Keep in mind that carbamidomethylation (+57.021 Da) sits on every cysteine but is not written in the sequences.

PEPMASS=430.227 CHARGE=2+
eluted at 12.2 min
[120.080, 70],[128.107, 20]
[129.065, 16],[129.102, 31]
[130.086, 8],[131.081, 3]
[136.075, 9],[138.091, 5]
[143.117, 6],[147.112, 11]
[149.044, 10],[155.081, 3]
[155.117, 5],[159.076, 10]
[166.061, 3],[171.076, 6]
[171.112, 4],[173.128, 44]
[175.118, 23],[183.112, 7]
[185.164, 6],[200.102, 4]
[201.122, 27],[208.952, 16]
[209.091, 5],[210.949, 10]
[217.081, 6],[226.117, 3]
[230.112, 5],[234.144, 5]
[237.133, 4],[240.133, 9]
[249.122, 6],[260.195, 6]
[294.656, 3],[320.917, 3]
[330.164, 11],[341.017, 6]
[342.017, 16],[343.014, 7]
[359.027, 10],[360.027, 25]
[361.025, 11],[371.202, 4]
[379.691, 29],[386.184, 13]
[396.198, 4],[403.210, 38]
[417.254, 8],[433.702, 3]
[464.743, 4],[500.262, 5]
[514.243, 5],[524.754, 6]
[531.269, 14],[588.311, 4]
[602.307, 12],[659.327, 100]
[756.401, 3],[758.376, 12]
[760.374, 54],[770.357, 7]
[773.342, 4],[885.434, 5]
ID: VTGAQPMR
Reliability: confident
PTMs: none | Formula: C35H62N12O11S | Calculated mass: 858.4382 Da | Protein: Titin (Ttn, A2ASS6) | Location: 7182-7189 | Precursor neutral mass: 858.439 Da | Specificity: one end was not made by the enzyme | Order taken from the database: P6-M7
Peak identities: 175.12: y1, 403.21: y3, 531.27: y4, 602.31: y5, 659.33: y6, 330.16: y6++, 760.37: y7, 201.12: b2, 386.18: y3-NH3, 514.24: y4-NH3, 183.11: b2-H2O, 240.13: b3-H2O, 173.13: a2, 129.07: int. GA, 131.08: int. TG-CO, 159.08: int. TG, 200.10: int. AQ, 226.12: int. QP, 230.11: int. TGA

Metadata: The sample under study is from Mus musculus. The study examines how pancreatic cancer-induced cachexia changes the active kinome of skeletal muscle. Mice received orthotopic pancreatic cancer cells or a sham surgery. Quadriceps muscle was collected when tumour-bearing mice showed cachexia and was profiled by kinase inhibitor bead enrichment and LC-MS/MS. Experimental condition: strain: C57BL/6J; material: quadriceps muscle; extract: multiplexed kinase inhibitor bead enrichment. Proteins were digested with trypsin. Peptides were fragmented with HCD and the spectra were recorded on Q Exactive HF.